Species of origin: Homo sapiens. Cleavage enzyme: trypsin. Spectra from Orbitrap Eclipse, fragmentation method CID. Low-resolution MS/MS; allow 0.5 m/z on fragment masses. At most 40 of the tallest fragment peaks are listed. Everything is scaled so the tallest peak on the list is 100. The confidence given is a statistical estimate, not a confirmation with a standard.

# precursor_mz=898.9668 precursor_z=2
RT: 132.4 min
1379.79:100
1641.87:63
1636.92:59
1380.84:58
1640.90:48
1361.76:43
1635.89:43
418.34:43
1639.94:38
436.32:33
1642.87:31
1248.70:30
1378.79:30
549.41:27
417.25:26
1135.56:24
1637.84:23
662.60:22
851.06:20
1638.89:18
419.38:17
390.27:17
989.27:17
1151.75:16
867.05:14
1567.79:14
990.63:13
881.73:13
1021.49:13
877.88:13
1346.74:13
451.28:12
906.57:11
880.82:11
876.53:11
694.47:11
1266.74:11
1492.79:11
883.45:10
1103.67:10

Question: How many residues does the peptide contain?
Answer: It contains 12 residues.

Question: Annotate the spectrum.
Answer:
y3 +QNR: 417.25
y7: 906.57
y8 +D: 1021.49
y9 +N: 1135.56
y10 +L: 1248.70
y11 +L: 1361.76
b1 +[+304.2071]-M: 436.32
b2 +L: 549.41
b3 +L: 662.60
b7: 1151.75

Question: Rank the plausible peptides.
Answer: [+304.2071]-MLLNDFLNDQNR (0.99)

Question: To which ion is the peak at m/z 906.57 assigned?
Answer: The annotation at m/z 906.57 is y7, which stands for the last 7 residues (FLNDQNR), charge 1+.